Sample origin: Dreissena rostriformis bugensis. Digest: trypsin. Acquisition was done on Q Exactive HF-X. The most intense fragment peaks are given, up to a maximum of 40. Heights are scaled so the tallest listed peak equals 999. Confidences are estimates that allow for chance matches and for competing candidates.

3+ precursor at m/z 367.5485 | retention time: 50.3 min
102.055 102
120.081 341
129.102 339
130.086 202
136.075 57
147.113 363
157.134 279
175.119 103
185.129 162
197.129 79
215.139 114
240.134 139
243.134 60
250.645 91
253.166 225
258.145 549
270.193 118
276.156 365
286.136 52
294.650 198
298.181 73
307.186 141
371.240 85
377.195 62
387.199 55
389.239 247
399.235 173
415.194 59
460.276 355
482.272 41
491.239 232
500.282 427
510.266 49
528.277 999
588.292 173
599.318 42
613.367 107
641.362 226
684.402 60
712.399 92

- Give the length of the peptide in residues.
  It has 9 residues.

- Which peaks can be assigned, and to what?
  147.113 y1, 276.156 y2, 389.239 y3, 460.276 y4, 270.193 b2, 399.235 b3, 528.277 b4, 641.362 b5, 712.399 b6, 129.102 y1-H2O, 130.086 y1-NH3, 258.145 y2-H2O, 253.166 b2-NH3, 510.266 b4-H2O, 371.240 a3, 500.282 a4, 613.367 a5, 684.402 a6, 157.134 LA-CO internal, 185.129 LA internal, 215.139 EL-CO internal, 243.134 EL internal, 415.194 REE internal, 102.055 imm(E)

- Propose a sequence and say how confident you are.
  LREELAIEK
Probability correct: 0.99
Close rivals: n/a